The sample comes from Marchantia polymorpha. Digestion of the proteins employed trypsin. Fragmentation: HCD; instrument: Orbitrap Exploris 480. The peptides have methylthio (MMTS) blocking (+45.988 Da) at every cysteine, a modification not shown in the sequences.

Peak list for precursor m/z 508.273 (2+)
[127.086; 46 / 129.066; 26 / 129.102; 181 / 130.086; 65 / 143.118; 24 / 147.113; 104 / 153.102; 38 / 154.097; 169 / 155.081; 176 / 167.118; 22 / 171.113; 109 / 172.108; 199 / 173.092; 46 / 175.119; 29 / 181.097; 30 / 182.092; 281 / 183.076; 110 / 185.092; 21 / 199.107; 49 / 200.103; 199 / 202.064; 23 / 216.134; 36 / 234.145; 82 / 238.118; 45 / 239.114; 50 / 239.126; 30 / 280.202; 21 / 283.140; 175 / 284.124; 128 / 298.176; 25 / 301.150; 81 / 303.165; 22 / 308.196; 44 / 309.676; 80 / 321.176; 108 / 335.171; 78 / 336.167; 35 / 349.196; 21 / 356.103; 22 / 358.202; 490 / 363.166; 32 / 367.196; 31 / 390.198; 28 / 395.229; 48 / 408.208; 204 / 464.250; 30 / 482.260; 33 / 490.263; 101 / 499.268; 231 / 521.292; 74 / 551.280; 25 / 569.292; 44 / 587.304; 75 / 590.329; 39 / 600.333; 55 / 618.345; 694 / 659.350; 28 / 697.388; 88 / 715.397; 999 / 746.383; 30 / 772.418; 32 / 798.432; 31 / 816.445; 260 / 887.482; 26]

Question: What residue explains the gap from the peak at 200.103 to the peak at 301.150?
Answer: Gap of 101.047 observed, consistent with residue mass 101.048 for threonine (T).

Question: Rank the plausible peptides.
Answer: QATPPLSSSK
Assignment confidence: 0.99

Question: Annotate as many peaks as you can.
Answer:
y(1)	147.113
y(2)	234.145
y(3)	321.176
y(4)	408.208
y(5)	521.292
y(6)	618.345
y(6)²⁺	309.676
y(7)	715.397
y(7)²⁺	358.202
y(8)	816.445
y(9)	887.482
b(2)	200.103
b(3)	301.150
y(1)-H2O	129.102
y(1)-NH3	130.086
y(2)-H2O	216.134
y(3)-H2O	303.165
y(4)-H2O	390.198
y(6)-H2O	600.333
y(7)-H2O	697.388
y(7)-H2O²⁺	349.196
y(8)-H2O	798.432
b(2)-H2O	182.092
b(2)-NH3	183.076
b(3)-H2O	283.140
b(3)-NH3	284.124
b(6)-H2O	590.329
a(2)	172.108
parent-H2O²⁺	499.268
int(AT-H2O)	155.081
int(TP-CO)	171.113
int(AT)	173.092
int(TP-H2O)	181.097
int(TP)	199.107
int(PLS)	298.176
int(PPL)	308.196
int(ATPP)	367.196
int(PPLS)	395.229
int(PPLSS)	482.260
int(PPLSSS)	569.292

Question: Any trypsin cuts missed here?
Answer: Missed cleavages: none.

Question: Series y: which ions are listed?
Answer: y1, y2, y3, y4, y5, y6, y7, y8 and y9.

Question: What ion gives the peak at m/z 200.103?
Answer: m/z 200.103 is b(2): the first 2 residues (QA), charge 1+.